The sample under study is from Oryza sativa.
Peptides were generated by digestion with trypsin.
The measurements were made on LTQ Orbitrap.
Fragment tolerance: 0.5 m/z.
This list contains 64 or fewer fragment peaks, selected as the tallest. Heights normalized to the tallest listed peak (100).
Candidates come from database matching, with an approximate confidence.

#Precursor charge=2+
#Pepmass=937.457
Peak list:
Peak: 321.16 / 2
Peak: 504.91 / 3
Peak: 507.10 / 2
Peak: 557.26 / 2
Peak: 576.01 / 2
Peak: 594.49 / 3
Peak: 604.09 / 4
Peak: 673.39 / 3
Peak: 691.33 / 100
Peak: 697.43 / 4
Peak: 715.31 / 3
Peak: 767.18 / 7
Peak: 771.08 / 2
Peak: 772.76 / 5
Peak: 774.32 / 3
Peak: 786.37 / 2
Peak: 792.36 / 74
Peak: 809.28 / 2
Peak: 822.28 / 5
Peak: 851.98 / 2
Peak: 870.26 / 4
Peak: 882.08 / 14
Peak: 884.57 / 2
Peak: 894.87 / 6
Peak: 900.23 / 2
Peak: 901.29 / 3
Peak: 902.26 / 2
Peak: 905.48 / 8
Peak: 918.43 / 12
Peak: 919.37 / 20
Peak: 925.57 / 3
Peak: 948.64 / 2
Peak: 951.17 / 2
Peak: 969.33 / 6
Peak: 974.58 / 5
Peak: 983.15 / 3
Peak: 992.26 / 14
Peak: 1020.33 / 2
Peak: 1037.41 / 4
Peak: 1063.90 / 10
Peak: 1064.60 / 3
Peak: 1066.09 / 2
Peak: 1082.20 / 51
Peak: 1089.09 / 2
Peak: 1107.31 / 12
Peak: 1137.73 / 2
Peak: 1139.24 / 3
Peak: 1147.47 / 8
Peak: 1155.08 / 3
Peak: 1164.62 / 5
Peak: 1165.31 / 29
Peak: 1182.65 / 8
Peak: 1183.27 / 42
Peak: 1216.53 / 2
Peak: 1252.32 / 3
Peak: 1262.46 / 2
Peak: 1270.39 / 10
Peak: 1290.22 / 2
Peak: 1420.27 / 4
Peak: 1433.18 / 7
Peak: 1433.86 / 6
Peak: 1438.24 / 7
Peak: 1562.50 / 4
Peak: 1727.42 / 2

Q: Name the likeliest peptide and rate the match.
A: {"VLVEYYDSLTPSADSSK": 0.99}

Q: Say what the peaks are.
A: 321.16 y3, 507.10 y5, 604.09 b5, 691.33 y7, 767.18 b6, 774.32 y8-18, 792.36 y8, 882.08 b7, 905.48 y9, 951.17 b8-18, 969.33 b8, 992.26 y10, 1082.20 b9, 1107.31 y11, 1165.31 b10-18, 1183.27 b10, 1252.32 y12-18, 1262.46 b11-18, 1270.39 y12, 1562.50 y14

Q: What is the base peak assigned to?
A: m/z: 691.33 | Ion: y7 | Description: the last 7 residues (PSADSSK), charge 1+

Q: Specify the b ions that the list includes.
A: b5, b6, b7, b8, b9 and b10.

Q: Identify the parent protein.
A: sulfate adenylyltransferase (LOC_Os03g53230, Q84MN8), residues 454 to 470 (not unique: other genes encoding it, 1).

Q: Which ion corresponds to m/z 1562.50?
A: m/z 1562.50 = y14; the last 14 residues (EYYDSLTPSADSSK), charge 1+.